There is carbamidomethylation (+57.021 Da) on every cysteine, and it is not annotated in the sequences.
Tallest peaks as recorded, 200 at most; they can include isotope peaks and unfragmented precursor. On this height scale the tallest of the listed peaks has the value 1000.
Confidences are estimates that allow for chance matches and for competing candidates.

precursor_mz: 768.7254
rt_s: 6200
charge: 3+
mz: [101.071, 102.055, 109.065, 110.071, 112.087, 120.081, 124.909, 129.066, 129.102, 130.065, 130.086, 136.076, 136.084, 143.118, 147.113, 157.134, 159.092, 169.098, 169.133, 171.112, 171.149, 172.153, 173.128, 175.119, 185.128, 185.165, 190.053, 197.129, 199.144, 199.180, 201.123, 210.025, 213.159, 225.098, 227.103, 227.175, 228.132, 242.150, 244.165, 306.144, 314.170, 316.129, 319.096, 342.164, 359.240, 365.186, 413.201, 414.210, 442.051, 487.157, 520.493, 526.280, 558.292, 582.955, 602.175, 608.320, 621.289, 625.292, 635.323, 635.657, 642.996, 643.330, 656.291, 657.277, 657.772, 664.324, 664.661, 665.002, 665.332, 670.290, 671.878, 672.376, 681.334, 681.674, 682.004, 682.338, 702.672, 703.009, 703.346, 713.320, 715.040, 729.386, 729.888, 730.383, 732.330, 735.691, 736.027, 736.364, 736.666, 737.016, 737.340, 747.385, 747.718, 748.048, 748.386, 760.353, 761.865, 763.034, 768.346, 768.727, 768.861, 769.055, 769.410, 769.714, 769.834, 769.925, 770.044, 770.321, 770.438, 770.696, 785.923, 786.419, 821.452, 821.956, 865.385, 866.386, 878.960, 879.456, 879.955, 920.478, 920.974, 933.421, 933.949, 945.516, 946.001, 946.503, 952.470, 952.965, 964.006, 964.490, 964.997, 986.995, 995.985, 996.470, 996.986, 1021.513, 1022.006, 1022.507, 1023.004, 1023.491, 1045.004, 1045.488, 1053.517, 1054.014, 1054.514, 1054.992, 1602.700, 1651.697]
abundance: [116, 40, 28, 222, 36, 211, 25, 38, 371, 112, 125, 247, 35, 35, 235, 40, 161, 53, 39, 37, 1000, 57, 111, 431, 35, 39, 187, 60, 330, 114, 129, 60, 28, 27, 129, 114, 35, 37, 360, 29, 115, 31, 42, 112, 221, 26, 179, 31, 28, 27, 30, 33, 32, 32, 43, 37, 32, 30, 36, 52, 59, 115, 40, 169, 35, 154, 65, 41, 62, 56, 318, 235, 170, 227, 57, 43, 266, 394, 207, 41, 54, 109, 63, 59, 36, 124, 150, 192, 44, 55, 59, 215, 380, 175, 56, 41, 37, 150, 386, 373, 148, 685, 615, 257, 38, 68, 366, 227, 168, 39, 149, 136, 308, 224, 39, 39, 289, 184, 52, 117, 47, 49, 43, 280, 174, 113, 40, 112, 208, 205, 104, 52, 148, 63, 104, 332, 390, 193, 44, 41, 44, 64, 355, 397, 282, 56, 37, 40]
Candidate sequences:
1. VVDSM[Oxidation]DALDKVVQEREDALR 99%
Modifications: oxidation on M5; Error: +5.0 ppm; Backbone bonds with an ion: 11 of 19; Organism: Homo sapiens; Order not fixed by the main ion series: K10-V11, V12-D17, A18-L19
Peak annotations: imm. Q = 101.071; imm. E = 102.055; imm. R-NH3 = 112.087; a2 = 171.149; a2 isotope = 172.153; y1 = 175.119; b2 = 199.144; b3 = 314.170; y3 = 359.240; QER internal = 414.210; y9 2+ = 558.292; y11 2+ = 671.878; y11 2+ isotope = 672.376; y18 3+ = 702.672; y18 3+ isotope = 703.009; y18 3+ 2nd isotope = 703.346; y12 2+ = 729.386; y12 2+ isotope = 729.888; y12 2+ 2nd isotope = 730.383; precursor-CH4SO 3+ = 747.385; precursor-CH4SO 3+ isotope = 747.718; precursor-CH4SO 3+ 2nd isotope = 748.048; precursor-CH4SO 3+ 3rd isotope = 748.386; precursor-NH3 3+ = 763.034; y13 2+ = 785.923; y13 2+ isotope = 786.419; y14 2+ = 821.452; y14 2+ isotope = 821.956; y15 2+ = 878.960; y15 2+ isotope = 879.456; y15 2+ 2nd isotope = 879.955; y16-CH4SO 2+ = 920.478; y16-CH4SO 2+ isotope = 920.974; y16 2+ = 952.470; y17-H2O 2+ = 986.995; y17 2+ = 995.985; y18-CH4SO 2+ = 1021.513; y18-CH4SO 2+ isotope = 1022.006; y18-CH4SO 2+ 2nd isotope = 1022.507; y18-CH4SO 2+ 3rd isotope = 1023.004; y18-NH3 2+ = 1045.004; y18 2+ = 1053.517; y18 2+ isotope = 1054.014; y18 2+ 2nd isotope = 1054.514

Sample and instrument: The sample is from Homo sapiens. Experimental condition: strain: primary erythroid progenitor (CFU-E) cells; material: whole cell lysate; clinical group: healthy donor; treatment: unstimulated, growth factor deprived; method: label-free LC-MS/MS, Q Exactive. The proteins had been digested by trypsin. Fragmentation method: HCD.